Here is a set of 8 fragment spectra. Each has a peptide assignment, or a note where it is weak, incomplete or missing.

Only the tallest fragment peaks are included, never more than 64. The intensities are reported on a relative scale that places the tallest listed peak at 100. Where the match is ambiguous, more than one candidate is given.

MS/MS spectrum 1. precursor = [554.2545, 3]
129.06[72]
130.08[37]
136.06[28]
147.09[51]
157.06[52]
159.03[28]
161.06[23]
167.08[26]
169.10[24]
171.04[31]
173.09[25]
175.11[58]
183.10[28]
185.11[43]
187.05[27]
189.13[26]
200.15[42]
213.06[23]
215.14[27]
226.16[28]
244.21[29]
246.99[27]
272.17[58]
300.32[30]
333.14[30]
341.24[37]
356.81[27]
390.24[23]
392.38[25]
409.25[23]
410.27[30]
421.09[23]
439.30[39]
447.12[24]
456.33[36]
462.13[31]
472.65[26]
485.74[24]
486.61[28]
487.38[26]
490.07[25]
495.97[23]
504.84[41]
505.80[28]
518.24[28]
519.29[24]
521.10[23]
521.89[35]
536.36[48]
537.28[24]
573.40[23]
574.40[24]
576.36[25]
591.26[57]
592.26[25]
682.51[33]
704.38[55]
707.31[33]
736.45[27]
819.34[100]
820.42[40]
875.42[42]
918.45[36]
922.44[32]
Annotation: 175.11 (y_1 +R), 333.14 (y_3 +GT), 167.08 (y_3(2+)), 447.12 (y_4 +N), 576.36 (y_5 +E), 707.31 (y_6 +M), 875.42 (y_8 +PA), 486.61 (y_9(2+) +P), 200.15 (b_2 +AQ), 213.06 (b_4(2+) +KP), 682.51 (y_13-98(2+)), 183.10 (b_2-17), 591.26 (b_6-98), 521.89 (precursor-98(3+)), 592.26 (b_6-98+i)
Proposed peptides:
1) AQKPPS[+79.9663]PPAMENGTR	99%
Organism: Mus musculus

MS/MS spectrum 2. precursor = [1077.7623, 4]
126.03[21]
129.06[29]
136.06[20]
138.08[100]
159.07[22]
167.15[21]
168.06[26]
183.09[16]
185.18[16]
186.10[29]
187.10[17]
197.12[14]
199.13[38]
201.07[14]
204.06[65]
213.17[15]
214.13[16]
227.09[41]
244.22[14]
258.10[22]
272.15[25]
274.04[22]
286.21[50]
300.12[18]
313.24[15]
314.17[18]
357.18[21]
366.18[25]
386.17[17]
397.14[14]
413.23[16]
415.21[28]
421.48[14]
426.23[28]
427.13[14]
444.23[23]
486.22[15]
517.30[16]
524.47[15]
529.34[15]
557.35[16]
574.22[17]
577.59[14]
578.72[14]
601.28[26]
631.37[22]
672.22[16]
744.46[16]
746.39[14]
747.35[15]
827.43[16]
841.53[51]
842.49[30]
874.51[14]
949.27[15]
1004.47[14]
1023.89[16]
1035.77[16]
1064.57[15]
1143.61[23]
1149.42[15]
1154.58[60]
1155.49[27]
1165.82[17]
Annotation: no assignments
Proposed peptides: none found

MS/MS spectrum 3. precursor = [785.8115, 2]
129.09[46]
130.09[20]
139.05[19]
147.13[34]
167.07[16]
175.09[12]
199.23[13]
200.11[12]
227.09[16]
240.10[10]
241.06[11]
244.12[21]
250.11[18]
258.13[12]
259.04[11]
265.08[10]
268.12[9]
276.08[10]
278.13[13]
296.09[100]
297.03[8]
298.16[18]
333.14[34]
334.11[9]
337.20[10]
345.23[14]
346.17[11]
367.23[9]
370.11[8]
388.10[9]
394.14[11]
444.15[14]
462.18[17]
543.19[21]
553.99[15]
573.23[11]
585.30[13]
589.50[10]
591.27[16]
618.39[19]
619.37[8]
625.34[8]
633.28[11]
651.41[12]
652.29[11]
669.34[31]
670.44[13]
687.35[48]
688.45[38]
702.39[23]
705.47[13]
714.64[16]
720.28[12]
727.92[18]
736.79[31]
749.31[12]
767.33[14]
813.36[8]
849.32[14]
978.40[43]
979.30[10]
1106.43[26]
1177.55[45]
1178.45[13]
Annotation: 147.13 (y_1 +K), 276.08 (y_2 +E), 333.14 (y_3 +G), 462.18 (y_4 +E), 591.27 (y_5 +E), 720.28 (y_6 +E), 849.32 (y_7 +E), 978.40 (y_8 +E), 1106.43 (y_9 +K), 553.99 (y_9(2+)), 1177.55 (y_10 +A), 589.50 (y_10(2+)), 265.08 (b_2 +S[+79.9663]P), 394.14 (b_3 +E), 129.09 (y_1-18), 258.13 (y_2-18), 573.23 (y_5-18), 167.07 (b_2-98), 296.09 (b_3-98), 367.23 (b_4-98), 702.39 (y_12(2+) or y_6-18), 736.79 (precursor-98(2+)), 979.30 (y_8+i), 1178.45 (y_10+i)
Proposed peptides:
1) S[+79.9663]PEAKEEEEEGEK	99%
Organism: Mus musculus

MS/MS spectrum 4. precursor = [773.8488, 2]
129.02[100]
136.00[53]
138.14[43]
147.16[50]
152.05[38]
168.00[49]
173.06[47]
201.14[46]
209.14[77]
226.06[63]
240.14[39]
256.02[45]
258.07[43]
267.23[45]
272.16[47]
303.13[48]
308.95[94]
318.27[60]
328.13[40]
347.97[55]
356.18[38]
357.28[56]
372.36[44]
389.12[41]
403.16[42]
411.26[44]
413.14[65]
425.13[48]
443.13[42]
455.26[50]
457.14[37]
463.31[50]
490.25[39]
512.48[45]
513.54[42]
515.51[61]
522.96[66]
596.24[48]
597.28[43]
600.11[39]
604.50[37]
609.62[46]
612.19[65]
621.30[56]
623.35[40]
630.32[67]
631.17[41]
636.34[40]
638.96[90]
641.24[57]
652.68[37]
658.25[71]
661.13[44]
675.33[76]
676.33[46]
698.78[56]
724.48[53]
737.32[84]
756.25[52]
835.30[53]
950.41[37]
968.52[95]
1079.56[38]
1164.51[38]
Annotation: 147.16 (y_1 +K), 413.14 (y_3 +HE), 641.24 (y_5 +EV), 968.52 (y_8 +QAQ), 173.06 (b_2 +TA), 129.02 (y_1-18), 256.02 (b_3-98), 724.48 (precursor-98(2+))
Proposed peptides:
1) TAT[+79.9663]PQQAQEVHEK	98%
Organism: Mus musculus

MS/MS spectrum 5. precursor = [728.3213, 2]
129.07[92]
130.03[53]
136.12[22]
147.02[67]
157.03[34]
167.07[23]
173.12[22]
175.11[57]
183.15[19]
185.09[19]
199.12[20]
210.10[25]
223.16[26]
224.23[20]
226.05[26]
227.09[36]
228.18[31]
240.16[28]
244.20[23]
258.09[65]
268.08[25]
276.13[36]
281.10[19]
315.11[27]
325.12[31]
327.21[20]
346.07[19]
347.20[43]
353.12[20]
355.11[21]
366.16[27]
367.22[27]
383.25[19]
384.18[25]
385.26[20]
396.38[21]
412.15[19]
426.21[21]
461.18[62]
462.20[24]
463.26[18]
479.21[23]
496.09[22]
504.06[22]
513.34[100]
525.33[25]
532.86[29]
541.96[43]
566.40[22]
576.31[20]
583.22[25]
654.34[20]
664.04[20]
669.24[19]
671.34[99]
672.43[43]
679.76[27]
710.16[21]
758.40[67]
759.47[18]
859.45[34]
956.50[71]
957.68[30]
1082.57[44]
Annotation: 347.20 (y_3 +AEK), 461.18 (y_4 +N), 671.34 (y_6 +PI), 758.40 (y_7 +S), 859.45 (y_8 +T), 956.50 (y_9 +P), 175.11 (b_2 +SS), 129.07 (y_1-18), 654.34 (y_6-17), 513.34 (y_10-98(2+)), 1082.57 (y_11-98), 541.96 (y_11-98(2+)), 157.03 (b_2-18), 258.09 (b_3-18), 315.11 (b_4-18), 147.02 (y_1 or a_2), 276.13 (y_2 or b_3), 462.20 (y_4+i), 672.43 (y_6+i), 759.47 (y_7+i), 957.68 (y_9+i)
Proposed peptides:
1) SSTGS[+79.9663]PTSPINAEK	99%
Organism: Mus musculus

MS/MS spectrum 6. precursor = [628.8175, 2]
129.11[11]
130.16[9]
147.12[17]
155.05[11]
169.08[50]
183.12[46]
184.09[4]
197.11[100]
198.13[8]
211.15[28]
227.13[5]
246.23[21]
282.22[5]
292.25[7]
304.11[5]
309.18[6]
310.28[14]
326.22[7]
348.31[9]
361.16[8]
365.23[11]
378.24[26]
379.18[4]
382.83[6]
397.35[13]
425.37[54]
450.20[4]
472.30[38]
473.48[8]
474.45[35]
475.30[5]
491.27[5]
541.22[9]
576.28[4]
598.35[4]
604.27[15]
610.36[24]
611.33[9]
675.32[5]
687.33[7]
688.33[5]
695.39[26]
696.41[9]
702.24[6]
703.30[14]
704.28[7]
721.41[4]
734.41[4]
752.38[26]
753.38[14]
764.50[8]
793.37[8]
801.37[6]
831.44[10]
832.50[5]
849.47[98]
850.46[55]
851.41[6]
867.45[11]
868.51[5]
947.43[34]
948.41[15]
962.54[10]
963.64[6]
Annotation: 147.12 (y_1 +K), 246.23 (y_2 +V), 472.30 (y_4 +PE), 793.37 (y_7 +PGS[+79.9663]), 397.35 (y_7(2+)), 947.43 (y_9 +PG), 474.45 (y_9(2+)), 197.11 (b_2 +VP), 310.28 (b_3 +L), 129.11 (y_1-18), 541.22 (y_5-98), 598.35 (y_6-98), 695.39 (y_7-98), 348.31 (y_7-98(2+)), 752.38 (y_8-98), 849.47 (y_9-98), 425.37 (y_9-98(2+)), 962.54 (y_10-98), 292.25 (b_3-18), 687.33 (b_8-98), 169.08 (a_2), 282.22 (a_3), 473.48 (y_4+i), 753.38 (y_8-98+i), 948.41 (y_9+i), 963.64 (y_10-98+i)
Proposed peptides:
1) VPLPGPGS[+79.9663]PEVK	90%

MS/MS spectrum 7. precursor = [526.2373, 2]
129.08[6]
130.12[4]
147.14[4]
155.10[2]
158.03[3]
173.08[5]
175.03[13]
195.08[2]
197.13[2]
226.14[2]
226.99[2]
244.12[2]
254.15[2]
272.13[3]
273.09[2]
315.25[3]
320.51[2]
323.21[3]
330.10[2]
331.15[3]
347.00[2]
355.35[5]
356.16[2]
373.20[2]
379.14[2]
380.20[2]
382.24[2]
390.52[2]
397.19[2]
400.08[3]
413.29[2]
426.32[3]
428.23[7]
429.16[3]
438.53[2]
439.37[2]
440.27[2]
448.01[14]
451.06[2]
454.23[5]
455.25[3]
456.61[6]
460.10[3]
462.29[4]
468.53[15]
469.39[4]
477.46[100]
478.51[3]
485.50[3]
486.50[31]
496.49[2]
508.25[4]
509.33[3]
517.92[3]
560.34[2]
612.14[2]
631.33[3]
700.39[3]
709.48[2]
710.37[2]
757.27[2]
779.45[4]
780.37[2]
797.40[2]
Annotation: no assignments
Proposed peptides: none found

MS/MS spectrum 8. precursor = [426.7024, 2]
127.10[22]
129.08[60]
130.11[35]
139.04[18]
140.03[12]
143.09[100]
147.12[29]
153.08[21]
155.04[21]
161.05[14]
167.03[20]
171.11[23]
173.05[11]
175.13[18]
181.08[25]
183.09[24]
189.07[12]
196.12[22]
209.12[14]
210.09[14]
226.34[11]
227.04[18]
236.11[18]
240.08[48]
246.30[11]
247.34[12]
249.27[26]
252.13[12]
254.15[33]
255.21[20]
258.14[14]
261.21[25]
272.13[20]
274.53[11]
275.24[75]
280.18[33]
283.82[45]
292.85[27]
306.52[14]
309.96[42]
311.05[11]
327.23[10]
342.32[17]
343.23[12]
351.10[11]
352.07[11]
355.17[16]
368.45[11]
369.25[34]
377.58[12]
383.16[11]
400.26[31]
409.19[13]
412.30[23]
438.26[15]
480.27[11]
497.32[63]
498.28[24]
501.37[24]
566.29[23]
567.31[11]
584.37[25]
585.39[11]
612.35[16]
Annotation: 147.12 (y_1 +K), 275.24 (y_2 +K), 143.09 (b_2 +AA), 129.08 (y_1-18), 612.35 (y_6-98), 240.08 (b_3-17), 480.27 (b_6-98)
Proposed peptides:
1) AANPS[+79.9663]GKK	90%
Organism: Mus musculus

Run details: Source organism: Mus musculus. Instrument | Orbitrap Fusion Lumos. Expect fragment mass errors of up to 0.5 m/z.